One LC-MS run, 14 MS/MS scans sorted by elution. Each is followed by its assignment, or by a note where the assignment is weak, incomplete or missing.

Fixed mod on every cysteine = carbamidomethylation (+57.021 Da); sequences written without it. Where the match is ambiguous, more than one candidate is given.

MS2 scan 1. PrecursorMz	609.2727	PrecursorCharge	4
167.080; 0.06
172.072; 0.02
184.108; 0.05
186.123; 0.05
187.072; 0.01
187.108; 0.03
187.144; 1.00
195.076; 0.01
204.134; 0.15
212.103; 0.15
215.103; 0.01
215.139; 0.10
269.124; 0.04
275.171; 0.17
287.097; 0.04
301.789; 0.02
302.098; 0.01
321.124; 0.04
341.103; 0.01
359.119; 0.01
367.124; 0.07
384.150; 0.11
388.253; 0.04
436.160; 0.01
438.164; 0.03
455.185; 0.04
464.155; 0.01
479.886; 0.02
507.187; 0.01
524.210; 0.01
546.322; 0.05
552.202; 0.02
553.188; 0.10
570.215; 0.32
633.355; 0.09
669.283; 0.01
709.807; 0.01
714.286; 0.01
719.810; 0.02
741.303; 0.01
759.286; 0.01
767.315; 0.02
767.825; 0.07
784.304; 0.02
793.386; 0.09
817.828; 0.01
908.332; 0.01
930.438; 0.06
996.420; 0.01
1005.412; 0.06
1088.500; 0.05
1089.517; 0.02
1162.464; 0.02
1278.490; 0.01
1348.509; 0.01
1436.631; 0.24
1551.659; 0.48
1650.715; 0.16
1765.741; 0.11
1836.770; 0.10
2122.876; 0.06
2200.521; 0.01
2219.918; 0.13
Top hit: unknown

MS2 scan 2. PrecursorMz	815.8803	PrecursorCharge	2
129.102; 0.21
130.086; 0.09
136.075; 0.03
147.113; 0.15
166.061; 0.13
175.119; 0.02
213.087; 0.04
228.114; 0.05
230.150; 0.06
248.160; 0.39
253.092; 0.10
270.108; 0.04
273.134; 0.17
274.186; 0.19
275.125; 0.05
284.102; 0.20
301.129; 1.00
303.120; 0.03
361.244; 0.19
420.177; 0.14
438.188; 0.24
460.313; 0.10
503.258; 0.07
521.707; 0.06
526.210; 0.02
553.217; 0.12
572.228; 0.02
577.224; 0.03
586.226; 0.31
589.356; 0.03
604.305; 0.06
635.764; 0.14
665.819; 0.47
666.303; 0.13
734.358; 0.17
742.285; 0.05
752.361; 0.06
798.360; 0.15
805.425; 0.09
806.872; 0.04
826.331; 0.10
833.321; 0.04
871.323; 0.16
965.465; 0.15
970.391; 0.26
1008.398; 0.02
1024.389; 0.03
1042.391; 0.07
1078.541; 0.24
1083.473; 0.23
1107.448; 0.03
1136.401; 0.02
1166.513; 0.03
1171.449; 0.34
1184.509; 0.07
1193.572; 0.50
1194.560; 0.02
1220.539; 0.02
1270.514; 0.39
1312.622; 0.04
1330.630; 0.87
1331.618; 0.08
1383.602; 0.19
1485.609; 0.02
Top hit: no peptide assigned

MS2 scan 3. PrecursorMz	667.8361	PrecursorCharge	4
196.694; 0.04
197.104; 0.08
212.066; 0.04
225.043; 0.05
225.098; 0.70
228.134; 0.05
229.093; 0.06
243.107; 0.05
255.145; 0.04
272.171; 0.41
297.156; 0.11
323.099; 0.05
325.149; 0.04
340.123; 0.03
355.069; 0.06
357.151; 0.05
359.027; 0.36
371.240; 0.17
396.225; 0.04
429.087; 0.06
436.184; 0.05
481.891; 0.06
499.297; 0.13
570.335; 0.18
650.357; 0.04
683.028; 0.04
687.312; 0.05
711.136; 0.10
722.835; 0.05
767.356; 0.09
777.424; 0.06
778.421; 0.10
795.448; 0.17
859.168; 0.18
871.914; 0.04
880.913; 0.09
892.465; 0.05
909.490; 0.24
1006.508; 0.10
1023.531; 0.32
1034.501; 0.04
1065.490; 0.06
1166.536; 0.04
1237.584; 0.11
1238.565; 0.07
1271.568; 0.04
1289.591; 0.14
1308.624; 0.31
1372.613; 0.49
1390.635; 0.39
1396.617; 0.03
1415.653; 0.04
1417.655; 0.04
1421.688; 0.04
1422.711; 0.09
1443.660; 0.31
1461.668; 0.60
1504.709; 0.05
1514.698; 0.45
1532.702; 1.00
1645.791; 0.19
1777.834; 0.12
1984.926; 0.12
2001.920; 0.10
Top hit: none found

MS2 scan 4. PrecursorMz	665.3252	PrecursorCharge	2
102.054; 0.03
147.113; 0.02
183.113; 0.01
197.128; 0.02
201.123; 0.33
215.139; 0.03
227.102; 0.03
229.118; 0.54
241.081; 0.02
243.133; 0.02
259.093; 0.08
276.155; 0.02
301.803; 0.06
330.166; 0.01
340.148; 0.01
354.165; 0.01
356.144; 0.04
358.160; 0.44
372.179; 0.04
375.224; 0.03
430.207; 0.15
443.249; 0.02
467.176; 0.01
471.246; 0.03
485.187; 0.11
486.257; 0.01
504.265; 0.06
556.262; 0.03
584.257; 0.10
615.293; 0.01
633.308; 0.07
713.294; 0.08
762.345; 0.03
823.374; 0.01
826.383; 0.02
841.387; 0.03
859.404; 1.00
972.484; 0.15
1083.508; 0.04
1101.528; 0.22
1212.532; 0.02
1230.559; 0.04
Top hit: no reliable match

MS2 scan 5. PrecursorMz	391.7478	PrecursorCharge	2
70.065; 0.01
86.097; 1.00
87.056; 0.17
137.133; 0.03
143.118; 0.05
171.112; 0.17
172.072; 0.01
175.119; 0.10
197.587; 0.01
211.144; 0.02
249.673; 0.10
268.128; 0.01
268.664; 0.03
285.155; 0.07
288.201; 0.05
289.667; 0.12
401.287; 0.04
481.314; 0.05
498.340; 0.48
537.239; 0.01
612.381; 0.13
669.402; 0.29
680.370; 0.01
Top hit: unknown

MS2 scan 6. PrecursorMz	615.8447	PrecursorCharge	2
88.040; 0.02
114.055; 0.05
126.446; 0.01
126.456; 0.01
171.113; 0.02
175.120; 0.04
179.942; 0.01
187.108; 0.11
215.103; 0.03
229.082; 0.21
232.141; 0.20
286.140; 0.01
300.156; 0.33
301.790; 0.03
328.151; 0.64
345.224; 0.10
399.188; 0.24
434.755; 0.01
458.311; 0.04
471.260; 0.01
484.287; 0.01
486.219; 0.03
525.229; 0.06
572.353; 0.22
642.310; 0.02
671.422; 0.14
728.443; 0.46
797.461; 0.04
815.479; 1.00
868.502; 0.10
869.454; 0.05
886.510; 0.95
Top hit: unidentified

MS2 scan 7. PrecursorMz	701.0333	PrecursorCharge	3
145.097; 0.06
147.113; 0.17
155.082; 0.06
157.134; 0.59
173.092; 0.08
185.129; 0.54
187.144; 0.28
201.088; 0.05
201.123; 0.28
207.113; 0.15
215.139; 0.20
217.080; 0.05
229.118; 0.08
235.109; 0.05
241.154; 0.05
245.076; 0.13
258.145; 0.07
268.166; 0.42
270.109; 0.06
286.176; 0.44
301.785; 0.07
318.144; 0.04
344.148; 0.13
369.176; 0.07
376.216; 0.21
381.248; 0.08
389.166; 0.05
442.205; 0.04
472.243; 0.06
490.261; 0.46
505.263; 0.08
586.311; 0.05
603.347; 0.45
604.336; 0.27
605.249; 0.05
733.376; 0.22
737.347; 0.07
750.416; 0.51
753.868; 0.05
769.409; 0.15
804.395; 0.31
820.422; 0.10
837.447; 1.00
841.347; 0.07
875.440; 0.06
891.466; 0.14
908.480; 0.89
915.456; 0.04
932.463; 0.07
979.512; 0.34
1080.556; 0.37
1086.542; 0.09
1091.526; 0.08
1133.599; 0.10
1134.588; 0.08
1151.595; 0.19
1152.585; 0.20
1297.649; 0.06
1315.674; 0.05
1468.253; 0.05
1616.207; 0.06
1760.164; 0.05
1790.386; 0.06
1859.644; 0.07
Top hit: none found

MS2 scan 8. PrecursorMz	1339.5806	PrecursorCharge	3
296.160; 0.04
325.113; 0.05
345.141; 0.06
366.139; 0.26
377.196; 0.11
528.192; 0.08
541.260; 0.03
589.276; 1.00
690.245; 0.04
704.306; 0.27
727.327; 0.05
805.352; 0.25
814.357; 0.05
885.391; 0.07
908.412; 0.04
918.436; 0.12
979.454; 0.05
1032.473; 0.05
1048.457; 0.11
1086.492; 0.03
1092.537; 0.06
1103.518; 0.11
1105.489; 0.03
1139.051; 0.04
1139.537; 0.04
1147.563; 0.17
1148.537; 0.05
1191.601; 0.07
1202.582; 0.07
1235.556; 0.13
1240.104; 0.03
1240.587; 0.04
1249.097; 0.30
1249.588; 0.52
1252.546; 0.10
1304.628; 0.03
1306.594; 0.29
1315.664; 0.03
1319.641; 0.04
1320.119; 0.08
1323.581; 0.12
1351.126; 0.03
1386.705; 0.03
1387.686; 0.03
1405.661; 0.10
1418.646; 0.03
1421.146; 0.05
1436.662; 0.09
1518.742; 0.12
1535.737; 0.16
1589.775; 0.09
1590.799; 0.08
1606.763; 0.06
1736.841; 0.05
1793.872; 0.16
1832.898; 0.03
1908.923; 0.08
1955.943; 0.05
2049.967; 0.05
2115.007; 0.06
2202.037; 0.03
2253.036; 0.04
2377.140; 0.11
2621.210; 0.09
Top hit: unknown

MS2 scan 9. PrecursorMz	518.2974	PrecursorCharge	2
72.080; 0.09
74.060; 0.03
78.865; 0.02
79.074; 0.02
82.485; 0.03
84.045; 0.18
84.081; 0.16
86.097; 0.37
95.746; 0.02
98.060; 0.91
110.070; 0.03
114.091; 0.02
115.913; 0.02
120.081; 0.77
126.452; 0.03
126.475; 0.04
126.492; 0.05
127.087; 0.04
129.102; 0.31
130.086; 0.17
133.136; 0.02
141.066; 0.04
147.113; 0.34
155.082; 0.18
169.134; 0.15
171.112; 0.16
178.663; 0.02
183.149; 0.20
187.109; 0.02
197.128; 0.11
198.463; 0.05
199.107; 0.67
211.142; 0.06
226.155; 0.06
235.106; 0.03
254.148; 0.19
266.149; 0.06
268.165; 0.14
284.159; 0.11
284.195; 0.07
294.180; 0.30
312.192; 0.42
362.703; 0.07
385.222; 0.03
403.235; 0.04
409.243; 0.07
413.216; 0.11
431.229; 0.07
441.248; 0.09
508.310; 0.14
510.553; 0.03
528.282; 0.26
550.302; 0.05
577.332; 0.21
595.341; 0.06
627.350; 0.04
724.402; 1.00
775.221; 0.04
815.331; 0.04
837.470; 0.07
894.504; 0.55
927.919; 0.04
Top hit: no reliable match

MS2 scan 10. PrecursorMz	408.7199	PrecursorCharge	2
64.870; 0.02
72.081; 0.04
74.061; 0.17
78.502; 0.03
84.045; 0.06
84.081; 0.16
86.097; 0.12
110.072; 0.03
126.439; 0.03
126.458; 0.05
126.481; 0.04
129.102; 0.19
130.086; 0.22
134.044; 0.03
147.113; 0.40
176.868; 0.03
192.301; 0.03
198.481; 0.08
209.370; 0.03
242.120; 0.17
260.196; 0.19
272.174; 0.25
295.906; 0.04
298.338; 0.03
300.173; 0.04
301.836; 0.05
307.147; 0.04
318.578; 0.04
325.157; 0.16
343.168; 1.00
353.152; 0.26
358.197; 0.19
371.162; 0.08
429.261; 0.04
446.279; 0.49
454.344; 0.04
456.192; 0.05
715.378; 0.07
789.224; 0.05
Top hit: no peptide assigned

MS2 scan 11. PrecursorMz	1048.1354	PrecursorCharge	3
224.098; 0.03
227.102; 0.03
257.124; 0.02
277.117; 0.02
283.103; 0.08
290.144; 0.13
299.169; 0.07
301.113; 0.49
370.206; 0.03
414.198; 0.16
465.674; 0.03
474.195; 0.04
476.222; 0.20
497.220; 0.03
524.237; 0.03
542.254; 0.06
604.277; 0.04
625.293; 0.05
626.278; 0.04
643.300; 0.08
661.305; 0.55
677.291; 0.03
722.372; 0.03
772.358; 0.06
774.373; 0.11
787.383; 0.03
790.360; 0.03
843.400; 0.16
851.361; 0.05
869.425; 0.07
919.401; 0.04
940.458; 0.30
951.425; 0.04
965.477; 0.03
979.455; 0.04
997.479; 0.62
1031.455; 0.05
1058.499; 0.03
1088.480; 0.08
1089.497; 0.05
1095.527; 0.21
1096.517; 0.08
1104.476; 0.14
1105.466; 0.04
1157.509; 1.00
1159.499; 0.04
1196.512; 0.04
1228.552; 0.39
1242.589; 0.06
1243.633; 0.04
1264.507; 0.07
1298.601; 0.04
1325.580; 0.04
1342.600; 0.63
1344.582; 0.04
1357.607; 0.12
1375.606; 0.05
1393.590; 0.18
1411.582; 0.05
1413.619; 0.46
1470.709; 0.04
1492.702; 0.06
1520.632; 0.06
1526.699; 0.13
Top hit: not identified

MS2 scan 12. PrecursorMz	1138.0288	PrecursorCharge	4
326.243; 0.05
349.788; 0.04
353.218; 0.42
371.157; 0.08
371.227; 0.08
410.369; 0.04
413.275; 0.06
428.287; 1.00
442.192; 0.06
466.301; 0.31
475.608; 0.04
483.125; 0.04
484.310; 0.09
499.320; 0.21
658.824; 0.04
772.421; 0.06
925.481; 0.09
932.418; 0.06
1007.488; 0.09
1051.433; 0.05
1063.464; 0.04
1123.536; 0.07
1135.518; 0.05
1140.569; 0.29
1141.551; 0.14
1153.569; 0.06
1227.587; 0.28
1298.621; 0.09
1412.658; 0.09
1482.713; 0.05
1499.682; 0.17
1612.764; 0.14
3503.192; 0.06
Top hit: no confident match

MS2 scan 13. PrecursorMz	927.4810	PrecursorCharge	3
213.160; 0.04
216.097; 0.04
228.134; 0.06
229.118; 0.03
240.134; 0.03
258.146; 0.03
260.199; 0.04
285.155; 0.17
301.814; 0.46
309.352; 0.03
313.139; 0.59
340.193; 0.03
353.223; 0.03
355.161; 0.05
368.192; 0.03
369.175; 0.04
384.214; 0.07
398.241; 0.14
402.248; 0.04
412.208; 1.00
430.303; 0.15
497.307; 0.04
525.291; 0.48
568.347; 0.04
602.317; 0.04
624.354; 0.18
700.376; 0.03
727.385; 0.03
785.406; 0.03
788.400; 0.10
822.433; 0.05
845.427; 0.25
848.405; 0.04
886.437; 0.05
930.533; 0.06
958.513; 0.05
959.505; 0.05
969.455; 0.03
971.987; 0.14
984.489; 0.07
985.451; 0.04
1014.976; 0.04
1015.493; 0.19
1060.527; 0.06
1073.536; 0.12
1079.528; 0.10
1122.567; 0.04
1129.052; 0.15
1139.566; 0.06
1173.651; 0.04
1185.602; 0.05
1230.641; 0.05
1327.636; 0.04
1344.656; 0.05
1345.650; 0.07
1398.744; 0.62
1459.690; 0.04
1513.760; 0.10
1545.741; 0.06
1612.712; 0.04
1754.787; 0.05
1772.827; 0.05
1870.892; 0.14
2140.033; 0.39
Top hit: no peptide assigned

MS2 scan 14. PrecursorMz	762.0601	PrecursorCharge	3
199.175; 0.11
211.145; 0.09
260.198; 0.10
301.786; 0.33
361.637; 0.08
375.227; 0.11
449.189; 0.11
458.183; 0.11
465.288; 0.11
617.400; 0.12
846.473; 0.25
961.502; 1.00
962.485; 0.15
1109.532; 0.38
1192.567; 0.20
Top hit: unidentified

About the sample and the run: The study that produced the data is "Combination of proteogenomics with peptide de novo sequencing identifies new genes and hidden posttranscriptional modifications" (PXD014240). Sample organism: Sordaria macrospora. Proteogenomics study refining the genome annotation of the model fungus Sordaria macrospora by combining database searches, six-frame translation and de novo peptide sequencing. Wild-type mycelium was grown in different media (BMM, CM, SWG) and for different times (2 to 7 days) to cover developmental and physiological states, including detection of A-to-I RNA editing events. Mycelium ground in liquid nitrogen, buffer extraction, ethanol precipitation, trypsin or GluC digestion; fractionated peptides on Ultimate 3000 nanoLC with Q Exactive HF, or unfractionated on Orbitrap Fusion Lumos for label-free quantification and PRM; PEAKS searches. Sample conditions: strain: R19027 (wild type); genotype: wild type; genome: PRJNA391581; material: mycelium; time: 7 days; medium: BMM liquid medium; method: trypsin digestion, pH 8. The proteins were cleaved with trypsin.